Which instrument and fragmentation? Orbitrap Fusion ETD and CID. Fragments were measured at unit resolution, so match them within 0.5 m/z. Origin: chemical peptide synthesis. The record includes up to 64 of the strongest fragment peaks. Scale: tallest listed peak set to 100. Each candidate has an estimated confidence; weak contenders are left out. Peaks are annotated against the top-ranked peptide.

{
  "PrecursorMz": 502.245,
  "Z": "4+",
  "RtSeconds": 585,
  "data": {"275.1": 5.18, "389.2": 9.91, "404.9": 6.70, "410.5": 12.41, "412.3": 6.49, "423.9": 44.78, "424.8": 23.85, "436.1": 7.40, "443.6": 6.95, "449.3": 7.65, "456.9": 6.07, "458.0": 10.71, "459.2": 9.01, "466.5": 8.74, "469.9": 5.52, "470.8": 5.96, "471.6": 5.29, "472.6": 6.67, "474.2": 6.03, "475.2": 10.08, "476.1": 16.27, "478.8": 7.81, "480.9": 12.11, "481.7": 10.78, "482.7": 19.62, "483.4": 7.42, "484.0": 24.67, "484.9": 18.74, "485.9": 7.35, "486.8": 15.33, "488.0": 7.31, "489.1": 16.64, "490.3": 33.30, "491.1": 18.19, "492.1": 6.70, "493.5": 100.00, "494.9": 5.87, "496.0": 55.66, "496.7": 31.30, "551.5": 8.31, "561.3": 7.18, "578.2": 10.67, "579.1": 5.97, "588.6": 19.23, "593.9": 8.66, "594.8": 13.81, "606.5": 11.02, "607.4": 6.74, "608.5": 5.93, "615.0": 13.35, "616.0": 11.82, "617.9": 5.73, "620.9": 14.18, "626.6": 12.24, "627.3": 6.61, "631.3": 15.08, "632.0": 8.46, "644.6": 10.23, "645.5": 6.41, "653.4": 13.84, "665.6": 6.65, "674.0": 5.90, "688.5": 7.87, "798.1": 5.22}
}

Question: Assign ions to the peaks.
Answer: 490.3 is y9++, 551.5 is y15+++, 389.2 is b7++, 458.0 is b8++

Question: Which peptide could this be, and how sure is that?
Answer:
  PQEGLHDHLGQSTGHHQK, probability 99%